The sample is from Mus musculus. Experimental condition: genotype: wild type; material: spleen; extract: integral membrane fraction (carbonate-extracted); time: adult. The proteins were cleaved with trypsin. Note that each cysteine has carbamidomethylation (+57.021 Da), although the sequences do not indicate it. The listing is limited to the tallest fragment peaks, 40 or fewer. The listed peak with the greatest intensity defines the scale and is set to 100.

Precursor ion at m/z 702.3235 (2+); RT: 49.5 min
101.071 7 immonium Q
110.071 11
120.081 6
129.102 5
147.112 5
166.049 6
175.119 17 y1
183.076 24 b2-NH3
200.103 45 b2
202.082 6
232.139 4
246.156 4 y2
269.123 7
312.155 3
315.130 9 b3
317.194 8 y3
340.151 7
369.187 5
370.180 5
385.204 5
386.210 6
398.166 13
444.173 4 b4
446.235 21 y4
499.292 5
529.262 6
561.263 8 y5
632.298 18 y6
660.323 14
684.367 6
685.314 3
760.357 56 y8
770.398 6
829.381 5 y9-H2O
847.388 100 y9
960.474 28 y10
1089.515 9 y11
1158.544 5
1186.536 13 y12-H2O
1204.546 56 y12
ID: AQS(+27.99)ELSGAADEAAR
Posterior probability: 90%
Other contenders: none in contention
Modifications: formylation on S3 | Intensity explained: 76% | Bond coverage: 11 of 13 | Protein match: ATP synthase F(1) complex subunit delta, mitochondrial (Atp5f1d, Q9D3D9) | Order taken from the database: A1-Q2, G7-A8